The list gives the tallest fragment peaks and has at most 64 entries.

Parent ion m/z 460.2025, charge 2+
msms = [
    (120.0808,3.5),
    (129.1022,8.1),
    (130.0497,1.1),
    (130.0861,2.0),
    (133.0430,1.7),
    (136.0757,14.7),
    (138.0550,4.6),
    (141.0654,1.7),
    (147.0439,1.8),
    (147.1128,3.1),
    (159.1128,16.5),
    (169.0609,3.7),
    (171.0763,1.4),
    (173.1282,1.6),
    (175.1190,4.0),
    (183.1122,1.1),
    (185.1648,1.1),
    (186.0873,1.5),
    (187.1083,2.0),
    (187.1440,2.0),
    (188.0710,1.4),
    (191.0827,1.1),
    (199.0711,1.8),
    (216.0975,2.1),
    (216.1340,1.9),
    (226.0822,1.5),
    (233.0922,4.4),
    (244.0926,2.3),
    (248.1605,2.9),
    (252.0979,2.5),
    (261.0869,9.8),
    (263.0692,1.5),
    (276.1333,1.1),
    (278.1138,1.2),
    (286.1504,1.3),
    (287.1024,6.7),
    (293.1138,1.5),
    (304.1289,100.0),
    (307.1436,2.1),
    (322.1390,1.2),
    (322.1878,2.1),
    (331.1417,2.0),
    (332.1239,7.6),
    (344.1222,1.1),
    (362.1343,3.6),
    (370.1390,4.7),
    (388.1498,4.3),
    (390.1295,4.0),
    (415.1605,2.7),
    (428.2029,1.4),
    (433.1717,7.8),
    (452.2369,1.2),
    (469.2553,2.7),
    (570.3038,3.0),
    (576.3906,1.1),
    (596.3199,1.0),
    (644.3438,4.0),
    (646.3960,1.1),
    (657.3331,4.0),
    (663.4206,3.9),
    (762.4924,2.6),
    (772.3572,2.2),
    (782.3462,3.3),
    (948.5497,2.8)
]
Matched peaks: 175.1190 (y1); 657.3331 (y5); 120.0808 (imm. F); 570.3038 (y4); 469.2553 (y3); 772.3572 (y6); 322.1878 (y2); 199.0711 (b2-CH4SO); 263.0692 (b2); 428.2029 (parent-CH4SO++)
Match: M[Oxidation]DSTFFR
Confidence in the match: highly likely, 90%
PTMs: oxidation on M1
Molecular formula: C40H58N10O13S
Calculated monoisotopic mass: 918.3906 Da
Precursor error: -0.1 ppm
Explained intensity: 9%
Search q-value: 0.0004
Source protein: Complement component 6, duplicate 2 (LOC127370008, A0A8C4NZE6)
Location: 408-414
Protein's organism: Dicentrarchus labrax
Observed mass: 918.390 Da

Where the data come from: The biological material was derived from Dicentrarchus labrax. The study characterises the serum proteome of European sea bass by shotgun proteomics and compares serum from fish vaccinated against red-spotted grouper nervous necrosis nodavirus (RGNNV) with serum from unvaccinated fish. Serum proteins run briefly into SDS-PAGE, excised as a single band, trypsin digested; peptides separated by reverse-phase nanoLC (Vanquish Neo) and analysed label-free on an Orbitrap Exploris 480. Recorded for this sample: material: blood serum. The protein sample was treated with trypsin for digestion. MS used: Orbitrap Exploris 480.